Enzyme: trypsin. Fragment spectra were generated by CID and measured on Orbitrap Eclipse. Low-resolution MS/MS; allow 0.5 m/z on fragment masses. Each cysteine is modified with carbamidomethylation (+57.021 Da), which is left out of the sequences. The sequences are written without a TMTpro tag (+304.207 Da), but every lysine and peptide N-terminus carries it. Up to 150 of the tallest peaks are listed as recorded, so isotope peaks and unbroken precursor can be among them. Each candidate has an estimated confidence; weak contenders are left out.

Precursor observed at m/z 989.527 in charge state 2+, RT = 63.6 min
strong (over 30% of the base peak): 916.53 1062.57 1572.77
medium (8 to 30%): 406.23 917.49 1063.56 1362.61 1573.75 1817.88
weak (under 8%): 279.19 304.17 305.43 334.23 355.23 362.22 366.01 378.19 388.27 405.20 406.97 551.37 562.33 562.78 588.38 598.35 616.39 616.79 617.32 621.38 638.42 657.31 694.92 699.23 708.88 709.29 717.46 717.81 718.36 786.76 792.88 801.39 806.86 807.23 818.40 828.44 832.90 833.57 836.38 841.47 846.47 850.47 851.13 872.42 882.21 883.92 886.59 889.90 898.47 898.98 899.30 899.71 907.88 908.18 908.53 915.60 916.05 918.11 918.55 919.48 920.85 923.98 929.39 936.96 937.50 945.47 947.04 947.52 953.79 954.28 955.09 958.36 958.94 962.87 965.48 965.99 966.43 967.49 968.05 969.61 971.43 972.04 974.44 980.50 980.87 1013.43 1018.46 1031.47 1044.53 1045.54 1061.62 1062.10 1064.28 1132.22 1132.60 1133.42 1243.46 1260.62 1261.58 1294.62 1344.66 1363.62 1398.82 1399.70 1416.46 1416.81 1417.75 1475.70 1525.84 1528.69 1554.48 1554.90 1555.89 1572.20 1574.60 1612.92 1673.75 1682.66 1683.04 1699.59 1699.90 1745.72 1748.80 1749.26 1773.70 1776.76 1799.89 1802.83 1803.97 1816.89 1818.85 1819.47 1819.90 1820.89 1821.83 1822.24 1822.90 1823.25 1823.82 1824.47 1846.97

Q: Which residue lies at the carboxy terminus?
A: Tyrosine (Y)

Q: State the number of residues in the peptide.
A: 15 residues in total.

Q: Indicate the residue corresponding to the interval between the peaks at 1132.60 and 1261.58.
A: The gap comes to 128.98. The residue that fits is glutamate (E), residue mass 129.04.

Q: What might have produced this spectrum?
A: TPITETDPTRPVSPY
Chance of being right: 0.99
Alternative assignments: none found

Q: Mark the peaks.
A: 406.23 [b1], 616.39 [b3], 708.88 [b10²⁺], 806.86 [b12²⁺], 846.47 [b5], 850.47 [b13²⁺], 916.53 [y8], 917.49 [y8 M+1], 1031.47 [y9], 1044.53 [b7-H2O], 1045.54 [b7-H2O M+1], 1062.57 [b7], 1063.56 [b7 M+1], 1132.60 [y10], 1133.42 [y10 M+1], 1261.58 [y11], 1362.61 [y12], 1363.62 [y12 M+1], 1416.81 [b10], 1417.75 [b10 M+1], 1572.77 [y14], 1573.75 [y14 M+1]

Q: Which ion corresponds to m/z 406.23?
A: The ion observed at m/z 406.23 is b1. It represents the first residue (T), charge 1+.